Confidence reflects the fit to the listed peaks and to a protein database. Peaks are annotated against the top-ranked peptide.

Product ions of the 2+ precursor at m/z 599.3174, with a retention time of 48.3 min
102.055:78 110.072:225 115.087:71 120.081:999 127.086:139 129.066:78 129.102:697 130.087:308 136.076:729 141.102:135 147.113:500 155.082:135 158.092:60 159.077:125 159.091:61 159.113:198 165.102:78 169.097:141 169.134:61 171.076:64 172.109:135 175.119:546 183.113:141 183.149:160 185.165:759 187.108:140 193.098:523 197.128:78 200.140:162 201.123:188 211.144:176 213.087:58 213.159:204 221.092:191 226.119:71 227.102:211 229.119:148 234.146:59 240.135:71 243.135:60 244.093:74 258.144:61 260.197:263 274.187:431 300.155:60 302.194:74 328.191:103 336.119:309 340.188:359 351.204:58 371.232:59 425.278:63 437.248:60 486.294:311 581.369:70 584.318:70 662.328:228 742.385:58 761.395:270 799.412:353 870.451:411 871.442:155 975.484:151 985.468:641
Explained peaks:
  120.081 immonium F
  136.076 immonium Y
  158.092 y1-NH3
  175.119 y1
  185.165 a2
  213.159 b2
  244.093 DAG internal
  300.155 LDA internal
  328.191 b3
  437.248 y3
  584.318 y4
  742.385 y6
  761.395 b8
  799.412 y7
  870.451 y8
  985.468 y9
Interpretation: VLDAGGTFVYR
Reliability: secure
Error: +1.1 ppm; Cleavages seen: 7 of 10; Organism: Phaeodactylum tricornutum; Neutral mass: 1196.620 Da

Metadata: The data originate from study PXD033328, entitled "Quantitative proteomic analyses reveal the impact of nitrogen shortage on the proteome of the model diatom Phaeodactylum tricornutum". Taxonomy: Phaeodactylum tricornutum. Conditions of this sample: strain: Pt1 CCMP2561; material: cells; time: 7 days. enzyme=trypsin. Fragmentation by HCD; spectra measured on Q Exactive HF.